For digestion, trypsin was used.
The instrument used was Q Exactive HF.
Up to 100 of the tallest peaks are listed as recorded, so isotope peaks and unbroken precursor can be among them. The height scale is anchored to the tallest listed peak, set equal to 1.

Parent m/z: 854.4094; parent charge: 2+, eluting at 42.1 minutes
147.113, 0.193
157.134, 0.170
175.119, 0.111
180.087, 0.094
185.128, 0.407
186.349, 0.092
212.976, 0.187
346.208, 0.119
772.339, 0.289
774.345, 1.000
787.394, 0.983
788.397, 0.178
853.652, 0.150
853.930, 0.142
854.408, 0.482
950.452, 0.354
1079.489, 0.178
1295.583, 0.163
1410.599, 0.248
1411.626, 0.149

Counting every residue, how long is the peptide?
Peptide length = 15 residues.

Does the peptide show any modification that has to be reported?
No modification to report.

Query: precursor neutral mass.
1706.804 Da, the result of (m/z minus 1.00728) times 2.

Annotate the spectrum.
y1 +K (147.113), y3 +AQ (346.208), y7 (787.394), y8 +Y (950.452), y9 +E (1079.489), y11 +SE (1295.583), y12 +D (1410.599), b2 +AL (185.128), a2 (157.134), p 2+ (854.408), y7 iso1 (788.397)

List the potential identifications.
ALLDSEEYPNTEAQK
Confidence: very strong, 99%

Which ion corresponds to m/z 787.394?
The ion y7 accounts for m/z 787.394: the last 7 residues (PNTEAQK), charge 1+.